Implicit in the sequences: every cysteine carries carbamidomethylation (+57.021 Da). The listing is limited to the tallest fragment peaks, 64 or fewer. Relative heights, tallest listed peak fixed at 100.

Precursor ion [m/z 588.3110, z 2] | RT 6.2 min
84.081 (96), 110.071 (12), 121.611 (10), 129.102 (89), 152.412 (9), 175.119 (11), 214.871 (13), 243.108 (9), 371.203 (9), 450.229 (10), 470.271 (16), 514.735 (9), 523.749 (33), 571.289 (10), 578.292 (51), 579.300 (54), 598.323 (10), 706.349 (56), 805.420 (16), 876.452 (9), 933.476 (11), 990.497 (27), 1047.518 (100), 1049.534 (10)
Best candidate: KGGGAVQGASSTR 0.99
Mods: none; Molecular formula: C46H82N18O18; Calculated mass: 1174.6054 Da; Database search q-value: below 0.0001; Source protein: Protein THEM6 (100118428, A0A7M7G9A1); Protein positions: 92-104
Peak annotations:
| m/z | ion |
|---|---|
| 84.08 | imm K-NH3 |
| 175.12 | y1+ |
| 243.11 | internal-GGGA |
| 371.20 | b5+ |
| 450.23 | y4+ |
| 470.27 | b6+ |
| 578.29 | y6+ |
| 579.30 | p-H2O++ |
| 598.32 | b7+ |
| 706.35 | y7+ |
| 805.42 | y8+ |
| 876.45 | y9+ |
| 933.48 | y10+ |
| 990.50 | y11+ |
| 1047.52 | y12+ |

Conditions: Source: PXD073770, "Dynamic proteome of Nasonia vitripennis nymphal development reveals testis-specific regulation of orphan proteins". The sample analysed here came from Nasonia vitripennis. The sample was digested using trypsin. Instrument used: Q Exactive HF.